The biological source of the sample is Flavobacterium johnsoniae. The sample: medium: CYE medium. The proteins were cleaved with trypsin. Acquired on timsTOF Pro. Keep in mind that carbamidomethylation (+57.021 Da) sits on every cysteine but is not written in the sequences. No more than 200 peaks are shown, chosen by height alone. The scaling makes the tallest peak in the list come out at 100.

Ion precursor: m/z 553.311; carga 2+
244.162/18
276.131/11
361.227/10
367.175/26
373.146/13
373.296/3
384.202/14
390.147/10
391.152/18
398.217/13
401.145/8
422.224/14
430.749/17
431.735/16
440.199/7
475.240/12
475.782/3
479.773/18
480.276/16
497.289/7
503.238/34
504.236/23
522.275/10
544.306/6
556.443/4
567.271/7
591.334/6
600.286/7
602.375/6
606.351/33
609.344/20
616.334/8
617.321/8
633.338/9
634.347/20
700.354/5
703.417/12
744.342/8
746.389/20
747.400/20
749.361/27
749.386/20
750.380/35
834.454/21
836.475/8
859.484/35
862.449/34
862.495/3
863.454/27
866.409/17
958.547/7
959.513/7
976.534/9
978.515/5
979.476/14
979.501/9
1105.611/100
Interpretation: FVIHHDIPK, probability 99%
Mods: none; Matched intensity: 51%; Cleavages seen: 8 of 8; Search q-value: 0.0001; Precursor neutral mass: 1104.607 Da; Order not shown by the fragments: none
Fragment ions: [(244.162, "y2 +PK"), (609.344, "y5 +HDI"), (746.389, "y6 +H"), (859.484, "y7 +I"), (958.547, "y8 +V"), (479.773, "y8++"), (497.289, "b4"), (634.347, "b5 +H"), (749.361, "b6 +D"), (862.449, "b7 +I"), (431.735, "b7++"), (959.513, "b8 +P"), (591.334, "y5-H2O"), (616.334, "b5-H2O"), (606.351, "a5"), (544.306, "p-H2O++"), (1105.611, "p"), (503.238, "internal-IHHD"), (480.276, "y8++ iso1"), (863.454, "b7 iso1")]